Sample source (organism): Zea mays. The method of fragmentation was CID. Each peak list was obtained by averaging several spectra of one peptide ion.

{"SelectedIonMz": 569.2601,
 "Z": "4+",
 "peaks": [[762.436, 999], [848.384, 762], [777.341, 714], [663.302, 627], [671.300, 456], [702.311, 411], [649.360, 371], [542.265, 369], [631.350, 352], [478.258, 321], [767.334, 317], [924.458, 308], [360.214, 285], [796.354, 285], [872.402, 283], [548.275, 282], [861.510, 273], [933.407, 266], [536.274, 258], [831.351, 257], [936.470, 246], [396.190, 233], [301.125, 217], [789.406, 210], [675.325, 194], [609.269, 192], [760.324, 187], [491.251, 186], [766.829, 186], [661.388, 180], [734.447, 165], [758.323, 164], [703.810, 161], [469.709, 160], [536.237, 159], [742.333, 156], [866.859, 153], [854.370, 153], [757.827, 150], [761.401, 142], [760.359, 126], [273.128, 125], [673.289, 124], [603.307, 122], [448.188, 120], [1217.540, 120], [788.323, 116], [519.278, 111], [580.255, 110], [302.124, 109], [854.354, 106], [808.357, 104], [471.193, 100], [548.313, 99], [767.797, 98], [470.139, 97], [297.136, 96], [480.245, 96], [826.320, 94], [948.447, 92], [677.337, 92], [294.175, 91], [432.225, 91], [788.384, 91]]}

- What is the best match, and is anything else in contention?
    HYLQEAEWFHHGC[Carbamidomethyl]TPSFK (99%)

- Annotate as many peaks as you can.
  671.300 -> b5 | 702.311 -> y11++ | 542.265 -> b4 | 478.258 -> y4 | 767.334 -> y12++ isotope | 796.354 -> y7 | 933.407 -> y8 | 396.190 -> b3-H2O | 301.125 -> b2 | 609.269 -> y10++ | 766.829 -> y12++ | 758.323 -> y12-NH3++ | 742.333 -> b6 | 866.859 -> y14++ | 854.370 -> b7-NH3 | 757.827 -> y12-H2O++ | 273.128 -> a2 | 1217.540 -> y10 | 294.175 -> y2

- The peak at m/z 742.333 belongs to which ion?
  Peak m/z 742.333 -> b6: the first 6 residues (HYLQEA), charge 1+.

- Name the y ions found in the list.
  y2, y4, y7, y8, y10, y11, y12 and y14.